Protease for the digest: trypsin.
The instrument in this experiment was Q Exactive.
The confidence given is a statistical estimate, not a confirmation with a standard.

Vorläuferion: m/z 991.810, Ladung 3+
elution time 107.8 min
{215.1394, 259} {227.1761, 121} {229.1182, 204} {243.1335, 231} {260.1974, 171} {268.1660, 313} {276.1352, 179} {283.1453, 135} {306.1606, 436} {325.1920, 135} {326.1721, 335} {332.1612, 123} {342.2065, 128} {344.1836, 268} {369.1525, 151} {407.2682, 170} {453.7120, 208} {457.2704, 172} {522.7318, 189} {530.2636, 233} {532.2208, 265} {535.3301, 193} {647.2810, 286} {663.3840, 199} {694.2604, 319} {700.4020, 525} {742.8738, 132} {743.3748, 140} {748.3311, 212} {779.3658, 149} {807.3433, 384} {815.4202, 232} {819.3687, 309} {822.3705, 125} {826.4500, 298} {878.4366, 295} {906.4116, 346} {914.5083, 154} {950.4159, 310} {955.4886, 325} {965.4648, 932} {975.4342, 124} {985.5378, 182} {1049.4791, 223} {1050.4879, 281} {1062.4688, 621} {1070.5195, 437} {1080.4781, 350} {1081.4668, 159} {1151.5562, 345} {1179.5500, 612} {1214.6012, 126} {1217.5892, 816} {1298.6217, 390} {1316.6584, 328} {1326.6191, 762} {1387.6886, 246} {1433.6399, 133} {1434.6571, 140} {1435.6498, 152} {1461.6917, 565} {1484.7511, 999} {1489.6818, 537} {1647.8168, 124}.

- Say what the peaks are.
  y2	260.1974
y3	407.2682
y4	535.3301
y4^2	268.1660
y5	663.3840
y6	826.4500
y7	955.4886
y8	1070.5195
y9	1217.5892
y10	1316.6584
y11	1387.6886
y12	1484.7511
y12^2	742.8738
y13	1647.8168
b5	694.2604
b6	807.3433
b7	906.4116
b7^2	453.7120
b9	1080.4781
b10	1179.5500
b11	1326.6191
b12	1489.6818
b8-18	975.4342
b9-18	1062.4688
a10	1151.5562
a11	1298.6217
a12	1461.6917
internal DL	229.1182
internal QF	276.1352
internal YPA	332.1612
internal PAVFD	530.2636
y12^2+i	743.3748

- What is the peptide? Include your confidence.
  - FRDC(cam)DLVSSVFYPAVFDEYQQFLK	99%

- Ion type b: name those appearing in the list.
  b5, b6, b7, b9, b10, b11 and b12.

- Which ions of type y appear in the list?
  y2, y3, y4, y5, y6, y7, y8, y9, y10, y11, y12 and y13.

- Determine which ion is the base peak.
  The ion y12 accounts for m/z 1484.7511: the last 12 residues (PAVFDEYQQFLK), charge 1+.